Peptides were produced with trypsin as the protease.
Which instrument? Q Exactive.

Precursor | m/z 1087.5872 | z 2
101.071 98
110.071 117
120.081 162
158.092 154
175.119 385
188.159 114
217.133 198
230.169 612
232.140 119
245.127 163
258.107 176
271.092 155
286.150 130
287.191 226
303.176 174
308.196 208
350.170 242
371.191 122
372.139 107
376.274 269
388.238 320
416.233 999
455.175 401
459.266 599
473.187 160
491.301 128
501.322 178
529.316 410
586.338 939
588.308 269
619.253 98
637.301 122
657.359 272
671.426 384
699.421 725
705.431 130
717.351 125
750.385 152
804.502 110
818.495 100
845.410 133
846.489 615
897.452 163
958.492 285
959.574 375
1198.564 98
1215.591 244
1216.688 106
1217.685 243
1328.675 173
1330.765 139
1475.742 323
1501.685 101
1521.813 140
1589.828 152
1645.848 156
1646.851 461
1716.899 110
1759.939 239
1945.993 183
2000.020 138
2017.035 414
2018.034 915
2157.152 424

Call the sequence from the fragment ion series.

Precursor m/z = 1087.5872, charge = 2+, neutral mass = 2173.160 Da.

y series, read from the C-terminus, beginning at water plus a proton (19.018):
y1 175.119: +156.101 = R
y2 232.140: +57.021 = G
y3 303.176: +71.036 = A
y(n) 459.266: +156.090 = a gap that may be R, or G + V (this step gives no order)
y(n) 588.308: +129.042 = E
y(n) 717.351: +129.043 = E
y(n) 845.410: +128.059 = Q
y(n) 958.492: +113.082 = L/I
y(n) 1215.591: +257.099 = a gap that may be A + W, or C(+57.02) + P, or E + Q (this step gives no order)
y(n) 1328.675: +113.084 = L/I
y(n) 1475.742: +147.067 = F
y(n) 1645.848: +170.106 = a gap that may be A + V, or G + L/I (this step gives no order)
Difference between MH+ and the last y ion: 528.32 = a gap that may be L/I + W, after taking off the terminal +229.16 (this step gives no order)

b series read N-terminus first; origin at a proton (1.007):
b1 287.191: +286.184 = G with the terminal +229.16
b2 416.233: +129.042 = E
b3 529.316: +113.083 = L/I
b4 586.338: +57.022 = G
b5 699.421: +113.083 = L/I
b6 846.489: +147.068 = F
b7 959.574: +113.085 = L/I

Reading, N- to C-terminus: [TMT6plex]-GELGLFL[gap 257.099]LQEE[gap 156.090]AGR (unresolved stretches are given as masses). Any L could be I.

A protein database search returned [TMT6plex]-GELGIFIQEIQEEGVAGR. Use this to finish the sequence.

QE weighs 257.101, for the gap of 257.099.
GV weighs 156.090, for the gap of 156.090.
Total: 2173.158 Da calculated, 2173.160 Da from the precursor.

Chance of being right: 99%
Peak assignments: 101.07 [immonium Q], 120.08 [immonium F], 158.09 [y1-NH3], 175.12 [y1], 230.17 [cleaved tag], 232.14 [y2], 258.11 [int. QE], 286.15 [y3-NH3], 287.19 [b1], 303.18 [y3], 371.19 [int. IQE], 388.24 [a2], 416.23 [b2], 459.27 [y5], 501.32 [a3], 529.32 [b3], 586.34 [b4], 588.31 [y6], 671.43 [a5], 699.42 [b5], 717.35 [y7], 818.50 [a6], 845.41 [y8], 846.49 [b6], 958.49 [y9], 959.57 [b7], 1198.56 [y11-NH3], 1215.59 [y11], 1328.68 [y12], 1475.74 [y13], 1645.85 [y15]